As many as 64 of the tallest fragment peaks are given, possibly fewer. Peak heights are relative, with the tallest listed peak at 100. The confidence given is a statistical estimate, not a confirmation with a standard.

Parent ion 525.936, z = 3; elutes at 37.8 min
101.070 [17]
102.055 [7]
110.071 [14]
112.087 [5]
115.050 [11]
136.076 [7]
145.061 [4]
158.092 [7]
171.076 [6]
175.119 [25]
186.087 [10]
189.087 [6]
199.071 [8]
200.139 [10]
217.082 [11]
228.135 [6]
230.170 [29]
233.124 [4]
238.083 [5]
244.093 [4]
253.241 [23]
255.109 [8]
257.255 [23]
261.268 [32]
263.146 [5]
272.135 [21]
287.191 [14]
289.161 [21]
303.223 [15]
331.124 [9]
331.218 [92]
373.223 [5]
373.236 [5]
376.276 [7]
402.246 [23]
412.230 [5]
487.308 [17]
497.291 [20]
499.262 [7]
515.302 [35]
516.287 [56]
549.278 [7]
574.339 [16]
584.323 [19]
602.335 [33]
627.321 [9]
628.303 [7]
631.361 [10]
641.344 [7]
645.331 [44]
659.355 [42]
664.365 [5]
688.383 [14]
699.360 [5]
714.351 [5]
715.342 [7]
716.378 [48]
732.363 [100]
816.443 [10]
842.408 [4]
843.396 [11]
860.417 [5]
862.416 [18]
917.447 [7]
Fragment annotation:
- y1, 175.12
- y2, 289.16
- y3, 402.25
- y4, 516.29
- y5, 645.33
- y6, 732.36
- y7, 860.42
- y8, 917.45
- b1, 331.22
- b3, 515.30
- b4, 602.34
- b5, 659.36
- b6, 716.38
- y1-NH3, 158.09
- y2-NH3, 272.14
- y4-NH3, 499.26
- y5-H2O, 627.32
- y5-NH3, 628.30
- y6-H2O, 714.35
- y6-NH3, 715.34
- y7-H2O, 842.41
- y7-NH3, 843.40
- b3-H2O, 497.29
- b4-H2O, 584.32
- b5-H2O, 641.34
- a1, 303.22
- a3, 487.31
- a4, 574.34
- a5, 631.36
- a6, 688.38
- internal GG, 115.05
- internal SG, 145.06
- internal GQ, 186.09
- internal SE-CO, 189.09
- internal SE-H2O, 199.07
- internal NI-CO, 200.14
- internal SE, 217.08
- internal NI, 228.14
- internal EN, 244.09
- internal SEN, 331.12
- immonium Q, 101.07
- immonium E, 102.06
- immonium R-NH3, 112.09
- cleaved tag, 230.17
Candidate sequences:
1. [+229.1629]-TPSSGGQSENINR, probability 99%
Modifications: a TMT 6/10/11-plex tag on the N-terminus
Chemical formula: C60[13C]4H107N20[15N]O25
Explained intensity: 81%
Bonds covered: 11 of 12
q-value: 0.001
Taxon: Mytilus galloprovincialis

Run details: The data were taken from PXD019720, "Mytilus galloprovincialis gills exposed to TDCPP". Origin (species): Mytilus galloprovincialis. Sample conditions: run type: fraction series; material: gills; mixed conditions: control, solvent control (acetone) and TDCPP 10 µg/L at 7 and 28 days; extract: high pH reversed-phase peptide fraction; fraction: fraction 2. Digested with trypsin. The spectra were recorded on LTQ Orbitrap Elite.